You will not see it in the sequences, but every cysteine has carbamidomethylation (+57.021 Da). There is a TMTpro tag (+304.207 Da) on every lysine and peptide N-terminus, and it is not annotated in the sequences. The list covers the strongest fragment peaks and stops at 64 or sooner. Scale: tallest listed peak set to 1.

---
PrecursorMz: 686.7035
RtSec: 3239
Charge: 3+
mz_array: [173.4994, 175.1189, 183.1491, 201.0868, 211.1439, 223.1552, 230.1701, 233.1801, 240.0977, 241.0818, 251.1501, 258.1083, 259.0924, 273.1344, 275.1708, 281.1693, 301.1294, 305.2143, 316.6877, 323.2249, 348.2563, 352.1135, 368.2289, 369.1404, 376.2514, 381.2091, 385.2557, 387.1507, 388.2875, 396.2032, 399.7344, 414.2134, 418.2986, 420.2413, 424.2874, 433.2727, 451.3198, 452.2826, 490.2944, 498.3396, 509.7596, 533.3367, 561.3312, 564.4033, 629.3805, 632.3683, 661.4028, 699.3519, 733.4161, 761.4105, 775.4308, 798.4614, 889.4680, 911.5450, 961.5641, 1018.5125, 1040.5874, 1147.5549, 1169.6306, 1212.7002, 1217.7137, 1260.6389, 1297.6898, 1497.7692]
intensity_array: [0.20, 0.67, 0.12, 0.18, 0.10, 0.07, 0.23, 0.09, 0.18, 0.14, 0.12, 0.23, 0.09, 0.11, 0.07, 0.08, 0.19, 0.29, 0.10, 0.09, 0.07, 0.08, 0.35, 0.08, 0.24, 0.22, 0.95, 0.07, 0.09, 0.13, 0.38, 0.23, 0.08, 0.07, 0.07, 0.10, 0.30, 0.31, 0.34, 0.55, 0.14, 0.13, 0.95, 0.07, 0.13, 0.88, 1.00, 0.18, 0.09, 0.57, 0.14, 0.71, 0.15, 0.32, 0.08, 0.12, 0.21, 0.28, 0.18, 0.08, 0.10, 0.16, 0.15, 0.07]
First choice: AGGAAEQEELHYIPIR
Confidence: firm, 99%
Modified residues: only the fixed ones
Chemical formula: C85[13C]7H145N23[15N]2O28
Calculated monoisotopic mass: 2057.0866 Da
Error: +1.0 ppm
Explained intensity: 80%
Backbone bonds with an ion: 14 of 15
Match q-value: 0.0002
Stretches of unproven order: P14-I15
Interpreted peaks:
- y1, 175.1189
- internal IP-28, 183.1491
- internal AE, 201.0868
- internal IP, 211.1439
- internal LH-28, 223.1552
- internal EQ-18, 240.0977
- internal EE-18, 241.0818
- internal LH, 251.1501
- internal EQ, 258.1083
- internal EE, 259.0924
- internal HY-28, 273.1344
- internal HY, 301.1294
- whole tag, 305.2143
- a1, 348.2563
- y3-17, 368.2289
- internal EQE-18, 369.1404
- b1, 376.2514
- y3, 385.2557
- internal EQE, 387.1507
- y6^2, 399.7344
- internal LHY, 414.2134
- b2, 433.2727
- b3, 490.2944
- y4, 498.3396
- a4, 533.3367
- b4, 561.3312
- b5, 632.3683
- y5, 661.4028
- b11^2, 699.3519
- a6, 733.4161
- b6, 761.4105
- y6, 798.4614
- b7, 889.4680
- y7, 911.5450
- b8, 1018.5125
- y8, 1040.5874
- b9, 1147.5549
- y9, 1169.6306
- b10, 1260.6389
- y10, 1297.6898
- y12, 1497.7692

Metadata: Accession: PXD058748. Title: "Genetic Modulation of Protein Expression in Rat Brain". Species: Rattus norvegicus. Sample details: material: whole brain. Proteolytic enzyme: trypsin. Peptides were fragmented with HCD and the spectra were recorded on Orbitrap Fusion.